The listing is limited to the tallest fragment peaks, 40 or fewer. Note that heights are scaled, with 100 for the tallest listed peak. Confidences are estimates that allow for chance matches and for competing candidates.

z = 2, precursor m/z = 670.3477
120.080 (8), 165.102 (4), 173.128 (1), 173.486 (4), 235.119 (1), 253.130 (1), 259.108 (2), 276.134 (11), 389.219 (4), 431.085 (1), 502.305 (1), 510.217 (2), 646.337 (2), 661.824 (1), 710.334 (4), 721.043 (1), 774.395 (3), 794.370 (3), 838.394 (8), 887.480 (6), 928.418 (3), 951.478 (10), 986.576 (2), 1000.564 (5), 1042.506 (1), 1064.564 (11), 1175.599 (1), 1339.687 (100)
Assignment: FQIIQSIRM(ox)GM, probability 90% or FQIIQSIRMGM(ox), probability 5%
These differ only in where the modification sits.
Modifications: oxidation on M9; Formula: C58H98N16O16S2; Calculated mass: 1338.6788 Da; Precursor mass error: +1.5 ppm; Intensity explained: 89%; Neutral mass: 1338.681 Da; Residues the ladder does not order: F1-Q2, S6-I7, M9-M11
Peak identities (first sequence): 120.08 is immonium F; 259.11 is b2-NH3; 276.13 is b2; 389.22 is b3; 502.31 is b4; 510.22 is y4; 646.34 is y6-CH4SO; 710.33 is y6; 774.40 is y7-CH4SO; 838.39 is y7; 887.48 is y8-CH4SO; 951.48 is y8; 986.58 is b8; 1000.56 is y9-CH4SO; 1064.56 is y9; 1175.60 is y10-NH3; 1339.69 is precursor

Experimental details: Sample: Homo sapiens. Experimental condition: run type: fraction series; strain: SK-N-MC expressing HLA-A*02:01; material: cells; health: Ewing sarcoma; treatment: untreated; extract: HLA class I peptides (bb7.2 immunoprecipitation); fraction: 4. A protease was not used on the sample before the peptides were measured. Measured on Orbitrap Fusion.